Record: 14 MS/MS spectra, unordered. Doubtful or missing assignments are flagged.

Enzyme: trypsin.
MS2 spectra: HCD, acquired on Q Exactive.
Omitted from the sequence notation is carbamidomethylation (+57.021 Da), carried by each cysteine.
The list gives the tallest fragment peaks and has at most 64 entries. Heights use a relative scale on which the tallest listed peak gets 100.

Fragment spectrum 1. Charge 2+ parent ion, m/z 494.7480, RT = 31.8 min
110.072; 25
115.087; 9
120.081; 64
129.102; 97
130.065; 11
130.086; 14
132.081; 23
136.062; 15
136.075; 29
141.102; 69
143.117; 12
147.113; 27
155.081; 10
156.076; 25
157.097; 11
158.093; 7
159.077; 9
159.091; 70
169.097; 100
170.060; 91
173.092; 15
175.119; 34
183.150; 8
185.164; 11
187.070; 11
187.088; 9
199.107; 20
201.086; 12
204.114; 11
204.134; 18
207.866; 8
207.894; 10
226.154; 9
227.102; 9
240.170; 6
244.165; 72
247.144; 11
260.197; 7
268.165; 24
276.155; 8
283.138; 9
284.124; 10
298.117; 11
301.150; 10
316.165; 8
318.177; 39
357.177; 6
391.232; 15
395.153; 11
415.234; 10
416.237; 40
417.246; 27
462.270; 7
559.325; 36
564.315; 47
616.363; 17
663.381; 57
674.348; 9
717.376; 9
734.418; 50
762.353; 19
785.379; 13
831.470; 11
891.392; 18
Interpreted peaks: 147.113 y1 +K; 244.165 y2 +P; 391.232 y3 +F; 462.270 y4 +A; 559.325 y5 +P; 674.348 y6 +D; 129.102 y1-H2O; 130.086 y1-NH3; 226.154 y2-H2O; 785.379 y7-NH3; 298.117 b2-NH3; 284.124 int(DPA); 316.165 int(PAF); 120.081 imm(F); 159.091 imm(W)
Putative peptide: WQDPAFPK
Conf.: 98%
Stretches of unproven order: W1-Q2

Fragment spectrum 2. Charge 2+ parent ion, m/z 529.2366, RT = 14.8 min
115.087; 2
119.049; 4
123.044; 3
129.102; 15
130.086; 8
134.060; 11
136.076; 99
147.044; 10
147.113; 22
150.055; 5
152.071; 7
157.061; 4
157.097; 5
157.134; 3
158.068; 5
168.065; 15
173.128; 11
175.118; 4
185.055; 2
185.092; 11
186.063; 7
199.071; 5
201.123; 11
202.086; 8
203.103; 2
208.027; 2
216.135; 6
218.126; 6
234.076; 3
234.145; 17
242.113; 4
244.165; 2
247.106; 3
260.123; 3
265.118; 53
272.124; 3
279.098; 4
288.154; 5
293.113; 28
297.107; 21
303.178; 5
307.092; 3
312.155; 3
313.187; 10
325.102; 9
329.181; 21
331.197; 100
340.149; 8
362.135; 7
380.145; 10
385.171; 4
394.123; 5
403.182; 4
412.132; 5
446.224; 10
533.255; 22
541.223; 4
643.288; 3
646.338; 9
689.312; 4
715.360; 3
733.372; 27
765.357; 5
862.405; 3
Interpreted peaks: -
Putative peptide: no peptide assigned

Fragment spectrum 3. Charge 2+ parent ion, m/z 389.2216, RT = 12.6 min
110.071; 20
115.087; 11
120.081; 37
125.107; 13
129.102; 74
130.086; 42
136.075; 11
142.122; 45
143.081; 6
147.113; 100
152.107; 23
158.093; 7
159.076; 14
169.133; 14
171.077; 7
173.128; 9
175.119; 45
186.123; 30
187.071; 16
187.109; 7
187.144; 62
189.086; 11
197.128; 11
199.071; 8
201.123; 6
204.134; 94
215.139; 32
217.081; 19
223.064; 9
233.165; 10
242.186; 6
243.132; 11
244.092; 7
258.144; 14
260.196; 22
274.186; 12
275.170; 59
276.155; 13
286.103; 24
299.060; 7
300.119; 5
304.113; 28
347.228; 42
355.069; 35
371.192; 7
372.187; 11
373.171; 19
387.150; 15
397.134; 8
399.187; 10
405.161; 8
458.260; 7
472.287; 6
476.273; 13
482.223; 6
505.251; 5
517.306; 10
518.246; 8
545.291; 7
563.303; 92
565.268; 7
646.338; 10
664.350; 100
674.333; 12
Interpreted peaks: 147.113 y1 +K; 260.196 y2 +L; 347.228 y3 +S; 476.273 y4 +E; 563.303 y5 +S; 664.350 y6 +T; 215.139 b2 +LT; 518.246 b5 +SES; 129.102 y1-H2O; 130.086 y1-NH3; 242.186 y2-H2O; 458.260 y4-H2O; 545.291 y5-H2O; 646.338 y6-H2O; 197.128 b2-H2O; 187.144 a2; 286.103 int(SES-H2O); 304.113 int(SES); 405.161 int(TSES)
Putative peptide: LTSESLK
Conf.: 98%
Stretches of unproven order: none

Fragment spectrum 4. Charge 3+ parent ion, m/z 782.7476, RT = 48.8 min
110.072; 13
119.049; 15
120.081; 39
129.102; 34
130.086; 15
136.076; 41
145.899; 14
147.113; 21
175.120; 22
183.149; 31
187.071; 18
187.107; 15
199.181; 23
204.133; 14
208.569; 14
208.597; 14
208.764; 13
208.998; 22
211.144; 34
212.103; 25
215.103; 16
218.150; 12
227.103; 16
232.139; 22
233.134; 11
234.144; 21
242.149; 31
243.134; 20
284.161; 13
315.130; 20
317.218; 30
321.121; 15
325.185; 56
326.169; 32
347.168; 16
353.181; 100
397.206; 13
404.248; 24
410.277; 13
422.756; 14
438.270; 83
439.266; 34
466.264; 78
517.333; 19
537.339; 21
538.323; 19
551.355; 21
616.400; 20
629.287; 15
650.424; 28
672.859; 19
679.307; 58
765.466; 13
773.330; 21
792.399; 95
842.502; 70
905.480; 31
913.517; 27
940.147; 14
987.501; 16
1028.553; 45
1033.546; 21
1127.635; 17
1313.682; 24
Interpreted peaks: 147.113 y1 +K; 234.144 y2 +S; 404.248 y4 +VA; 517.333 y5 +I; 616.400 y6 +V; 842.502 y8 +PE; 1028.553 y10 +DA; 1127.635 y11 +V; 1313.682 y13 +GE; 679.307 b6; 792.399 b7 +L; 905.480 b8 +L; 1033.546 b9 +Q; 129.102 y1-H2O; 130.086 y1-NH3; 315.130 int(QGE); 326.169 int(PEV); 397.206 int(APEV); 538.323 int(PEVIV); 110.072 imm(H)
Putative peptide: AHNQDLLLQGEVDAPEVIVASK
Conf.: 99%
Stretches of unproven order: A1-L6, G10-E11, D13-A14, P15-E16, V19-A20

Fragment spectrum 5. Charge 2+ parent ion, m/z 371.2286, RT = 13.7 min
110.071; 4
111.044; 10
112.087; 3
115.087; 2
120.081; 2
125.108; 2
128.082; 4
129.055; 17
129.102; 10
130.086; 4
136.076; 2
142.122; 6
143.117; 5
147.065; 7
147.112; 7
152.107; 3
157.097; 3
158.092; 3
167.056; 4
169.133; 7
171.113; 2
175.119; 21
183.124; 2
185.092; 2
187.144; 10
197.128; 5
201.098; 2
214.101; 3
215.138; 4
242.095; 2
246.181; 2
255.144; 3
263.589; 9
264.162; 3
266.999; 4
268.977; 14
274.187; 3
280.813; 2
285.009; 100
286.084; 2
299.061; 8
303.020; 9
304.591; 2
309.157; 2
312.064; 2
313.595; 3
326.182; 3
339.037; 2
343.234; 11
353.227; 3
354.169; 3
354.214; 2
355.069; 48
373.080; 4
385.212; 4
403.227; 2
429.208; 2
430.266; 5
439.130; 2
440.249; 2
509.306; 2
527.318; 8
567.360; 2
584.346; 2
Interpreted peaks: 147.112 y1 +K; 246.181 y2 +V; 343.234 y3 +P; 430.266 y4 +S; 527.318 y5 +P; 264.162 y5^2; 215.138 b2 +LT; 129.102 y1-H2O; 130.086 y1-NH3; 509.306 y5-H2O; 197.128 b2-H2O; 187.144 a2
Putative peptide: LTPSPVK
Conf.: 90%
Stretches of unproven order: L1-T2

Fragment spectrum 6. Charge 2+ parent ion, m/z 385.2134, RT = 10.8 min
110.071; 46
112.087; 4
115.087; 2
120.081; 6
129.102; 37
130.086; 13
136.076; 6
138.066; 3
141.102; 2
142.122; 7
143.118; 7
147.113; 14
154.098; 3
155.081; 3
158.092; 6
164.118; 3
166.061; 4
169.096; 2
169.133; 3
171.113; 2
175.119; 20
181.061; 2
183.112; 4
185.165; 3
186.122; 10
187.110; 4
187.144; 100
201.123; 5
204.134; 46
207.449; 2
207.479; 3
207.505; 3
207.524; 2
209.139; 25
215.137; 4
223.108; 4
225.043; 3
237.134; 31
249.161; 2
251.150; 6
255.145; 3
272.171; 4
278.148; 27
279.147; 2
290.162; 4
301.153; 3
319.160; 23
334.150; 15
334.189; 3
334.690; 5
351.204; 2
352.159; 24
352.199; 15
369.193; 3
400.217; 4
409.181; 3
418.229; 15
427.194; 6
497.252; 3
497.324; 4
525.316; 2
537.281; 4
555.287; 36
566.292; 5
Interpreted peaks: 147.113 y1 +K; 204.134 y2 +G; 418.229 y4 +DV; 555.287 y5 +H; 278.148 y5^2; 334.690 y6^2 +I; 215.137 b2 +TI; 352.199 b3 +H; 566.292 b5 +DV; 129.102 y1-H2O; 130.086 y1-NH3; 186.122 y2-H2O; 187.110 y2-NH3; 400.217 y4-H2O; 537.281 y5-H2O; 334.189 b3-H2O; 187.144 a2; 251.150 int(IH); 352.159 int(HDV); 409.181 int(HDVG); 110.071 imm(H)
Putative peptide: TIHDVGK
Conf.: 20%
Competing matches: TIDHVGK 15%

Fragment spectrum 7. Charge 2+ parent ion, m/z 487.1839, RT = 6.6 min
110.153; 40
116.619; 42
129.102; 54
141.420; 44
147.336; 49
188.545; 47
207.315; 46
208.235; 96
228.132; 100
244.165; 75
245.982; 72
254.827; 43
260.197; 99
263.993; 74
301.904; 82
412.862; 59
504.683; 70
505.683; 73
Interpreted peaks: -
Putative peptide: no peptide assigned

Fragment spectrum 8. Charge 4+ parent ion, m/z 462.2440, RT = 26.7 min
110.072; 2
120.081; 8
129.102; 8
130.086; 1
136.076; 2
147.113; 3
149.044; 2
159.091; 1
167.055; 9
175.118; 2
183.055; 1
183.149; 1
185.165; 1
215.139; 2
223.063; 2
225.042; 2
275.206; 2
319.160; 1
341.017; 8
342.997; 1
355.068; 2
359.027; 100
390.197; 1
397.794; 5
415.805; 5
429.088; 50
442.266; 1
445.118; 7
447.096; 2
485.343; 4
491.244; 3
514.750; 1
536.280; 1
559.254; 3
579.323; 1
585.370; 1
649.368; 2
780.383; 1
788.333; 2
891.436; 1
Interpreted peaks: 147.113 y1 +K; 275.206 y2 +K; 485.343 y4 +PL; 559.254 b9^2; 129.102 y1-H2O; 130.086 y1-NH3; 110.072 imm(H); 120.081 imm(F); 136.076 imm(Y)
Putative peptide: SNKPFHYQDPFPLKK
Conf.: 60%

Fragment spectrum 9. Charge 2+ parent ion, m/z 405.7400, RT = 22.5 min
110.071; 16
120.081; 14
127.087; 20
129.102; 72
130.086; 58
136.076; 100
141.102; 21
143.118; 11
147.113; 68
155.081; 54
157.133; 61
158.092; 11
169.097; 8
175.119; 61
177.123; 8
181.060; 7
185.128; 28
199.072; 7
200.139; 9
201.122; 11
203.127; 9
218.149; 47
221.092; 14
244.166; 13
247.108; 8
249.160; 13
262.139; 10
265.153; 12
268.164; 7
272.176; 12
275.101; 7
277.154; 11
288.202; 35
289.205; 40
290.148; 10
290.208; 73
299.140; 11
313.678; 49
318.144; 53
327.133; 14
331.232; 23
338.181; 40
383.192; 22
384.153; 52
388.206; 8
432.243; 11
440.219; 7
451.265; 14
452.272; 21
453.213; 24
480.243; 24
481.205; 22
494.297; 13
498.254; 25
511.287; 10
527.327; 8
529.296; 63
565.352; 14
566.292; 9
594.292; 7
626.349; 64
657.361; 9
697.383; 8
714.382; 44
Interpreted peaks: 147.113 y1 +K; 262.139 y2 +D; 432.243 y4 +GL; 529.296 y5 +P; 265.153 y5^2; 626.349 y6 +P; 313.678 y6^2; 697.383 y7 +A; 185.128 b2 +IA; 129.102 y1-H2O; 130.086 y1-NH3; 511.287 y5-H2O; 157.133 a2; 268.164 int(PGL); 383.192 int(PGLD); 480.243 int(PPGLD)
Putative peptide: IAPPGLDK
Conf.: 90%
Stretches of unproven order: G5-L6

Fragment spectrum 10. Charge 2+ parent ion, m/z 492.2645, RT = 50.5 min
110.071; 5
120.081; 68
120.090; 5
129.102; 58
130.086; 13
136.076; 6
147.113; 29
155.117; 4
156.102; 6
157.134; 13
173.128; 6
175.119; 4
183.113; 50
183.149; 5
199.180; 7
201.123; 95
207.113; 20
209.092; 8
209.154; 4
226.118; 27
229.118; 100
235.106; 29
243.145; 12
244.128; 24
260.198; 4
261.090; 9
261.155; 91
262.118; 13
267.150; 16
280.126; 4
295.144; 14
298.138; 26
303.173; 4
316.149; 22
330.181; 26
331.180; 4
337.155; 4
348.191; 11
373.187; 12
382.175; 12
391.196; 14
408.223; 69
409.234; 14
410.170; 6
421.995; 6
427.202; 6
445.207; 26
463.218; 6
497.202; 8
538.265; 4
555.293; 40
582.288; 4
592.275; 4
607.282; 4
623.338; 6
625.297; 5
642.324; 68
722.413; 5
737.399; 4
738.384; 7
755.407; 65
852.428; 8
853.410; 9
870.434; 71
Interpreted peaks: 147.113 y1 +K; 261.155 y2 +N; 408.223 y3 +F; 555.293 y4 +F; 642.324 y5 +S; 755.407 y6 +L; 870.434 y7 +D; 229.118 b2 +ID; 129.102 y1-H2O; 130.086 y1-NH3; 243.145 y2-H2O; 244.128 y2-NH3; 391.196 y3-NH3; 538.265 y4-NH3; 625.297 y5-NH3; 737.399 y6-H2O; 738.384 y6-NH3; 852.428 y7-H2O; 853.410 y7-NH3; 201.123 a2; 207.113 int(SF-CO); 235.106 int(SF); 262.118 int(FN); 267.150 int(FF-CO); 295.144 int(FF); 298.138 int(DLS-H2O); 316.149 int(DLS); 330.181 int(LSF-H2O); 348.191 int(LSF); 382.175 int(SFF); 463.218 int(DLSF); 120.081 imm(F)
Putative peptide: IDLSFFNK
Conf.: 99%
Stretches of unproven order: none

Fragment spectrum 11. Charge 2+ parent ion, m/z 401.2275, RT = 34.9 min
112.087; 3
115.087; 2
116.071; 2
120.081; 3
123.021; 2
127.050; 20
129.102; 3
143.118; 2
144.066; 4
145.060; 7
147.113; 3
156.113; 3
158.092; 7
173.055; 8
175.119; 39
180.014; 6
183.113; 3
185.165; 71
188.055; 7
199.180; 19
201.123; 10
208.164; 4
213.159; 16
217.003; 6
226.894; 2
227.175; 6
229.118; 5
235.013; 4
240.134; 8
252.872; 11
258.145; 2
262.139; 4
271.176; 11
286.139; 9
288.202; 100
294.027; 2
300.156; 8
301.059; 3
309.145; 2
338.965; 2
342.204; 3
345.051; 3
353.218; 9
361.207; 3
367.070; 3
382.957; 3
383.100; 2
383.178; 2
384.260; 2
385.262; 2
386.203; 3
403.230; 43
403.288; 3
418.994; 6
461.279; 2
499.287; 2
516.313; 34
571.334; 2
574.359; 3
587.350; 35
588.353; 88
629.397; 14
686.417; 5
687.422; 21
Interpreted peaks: 175.119 y1 +R; 288.202 y2 +L; 403.230 y3 +D; 516.313 y4 +I; 629.397 y5 +L; 173.055 b2 +GD; 286.139 b3 +L; 158.092 y1-NH3; 271.176 y2-NH3; 386.203 y3-NH3; 499.287 y4-NH3; 145.060 a2; 258.145 a3; 342.204 int(DLI); 112.087 imm(R-NH3)
Putative peptide: GDLIDLR
Conf.: 80%

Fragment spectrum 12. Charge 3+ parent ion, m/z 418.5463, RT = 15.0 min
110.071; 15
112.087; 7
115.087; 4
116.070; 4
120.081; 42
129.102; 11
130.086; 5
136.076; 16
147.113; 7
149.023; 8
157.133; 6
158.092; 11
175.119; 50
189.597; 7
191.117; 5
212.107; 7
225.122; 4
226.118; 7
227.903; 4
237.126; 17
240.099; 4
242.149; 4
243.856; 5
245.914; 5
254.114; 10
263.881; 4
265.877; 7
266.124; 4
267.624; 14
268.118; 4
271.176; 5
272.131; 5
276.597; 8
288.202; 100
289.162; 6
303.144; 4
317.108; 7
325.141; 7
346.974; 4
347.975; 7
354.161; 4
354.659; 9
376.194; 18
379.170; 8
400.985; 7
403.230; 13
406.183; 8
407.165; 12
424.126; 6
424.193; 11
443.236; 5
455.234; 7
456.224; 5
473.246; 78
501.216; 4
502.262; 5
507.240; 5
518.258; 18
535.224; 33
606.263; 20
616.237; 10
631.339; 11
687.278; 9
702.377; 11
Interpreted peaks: 175.119 y1 +R; 288.202 y2 +I; 403.230 y3 +D; 518.258 y4 +D; 631.339 y5 +L; 702.377 y6 +A; 424.193 b4; 271.176 y2-NH3; 406.183 b4-H2O; 407.165 b4-NH3; 535.224 b5-NH3; 267.624 b5-H2O^2; 268.118 b5-NH3^2; 606.263 b6-NH3; 303.144 b6-H2O^2; 158.092 a2; 266.124 int(HQ); 110.071 imm(H); 112.087 imm(R-NH3)
Putative peptide: QGTHQALDDIR
Conf.: 99%
Stretches of unproven order: Q1-H4

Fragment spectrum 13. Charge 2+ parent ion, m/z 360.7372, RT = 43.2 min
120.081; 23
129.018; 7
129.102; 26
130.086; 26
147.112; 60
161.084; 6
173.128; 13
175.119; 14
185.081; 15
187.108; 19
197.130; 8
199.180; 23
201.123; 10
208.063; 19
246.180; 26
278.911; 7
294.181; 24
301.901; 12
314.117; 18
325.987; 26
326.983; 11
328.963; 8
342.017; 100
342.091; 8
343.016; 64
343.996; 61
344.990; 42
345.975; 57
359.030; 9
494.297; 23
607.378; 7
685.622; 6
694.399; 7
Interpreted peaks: -
Putative peptide: no peptide assigned

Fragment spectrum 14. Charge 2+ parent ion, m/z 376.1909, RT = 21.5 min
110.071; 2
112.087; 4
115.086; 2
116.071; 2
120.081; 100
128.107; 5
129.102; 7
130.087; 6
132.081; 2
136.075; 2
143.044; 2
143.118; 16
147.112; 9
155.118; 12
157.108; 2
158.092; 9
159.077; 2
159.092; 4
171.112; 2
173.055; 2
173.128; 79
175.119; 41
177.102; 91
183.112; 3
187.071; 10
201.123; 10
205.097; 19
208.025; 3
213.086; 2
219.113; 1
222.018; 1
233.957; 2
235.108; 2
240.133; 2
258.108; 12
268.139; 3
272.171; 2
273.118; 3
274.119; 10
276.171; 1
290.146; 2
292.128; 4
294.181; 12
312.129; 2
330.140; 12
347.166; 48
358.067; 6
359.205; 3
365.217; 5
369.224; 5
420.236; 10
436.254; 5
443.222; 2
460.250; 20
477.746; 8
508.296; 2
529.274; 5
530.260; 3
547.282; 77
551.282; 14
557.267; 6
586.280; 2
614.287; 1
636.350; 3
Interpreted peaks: 175.119 y1 +R; 290.146 y2 +D; 347.166 y3 +G; 460.250 y4 +I; 547.282 y5 +S; 205.097 b2 +GF; 292.128 b3 +S; 157.108 y1-H2O; 158.092 y1-NH3; 273.118 y2-NH3; 330.140 y3-NH3; 443.222 y4-NH3; 529.274 y5-H2O; 530.260 y5-NH3; 274.119 b3-H2O; 177.102 a2; 143.118 int(IG-CO); 171.112 int(IG); 173.055 int(GD); 173.128 int(SI-CO); 183.112 int(SI-H2O); 201.123 int(SI); 235.108 int(FS); 112.087 imm(R-NH3); 120.081 imm(F)
Putative peptide: GFSIGDR
Conf.: 80%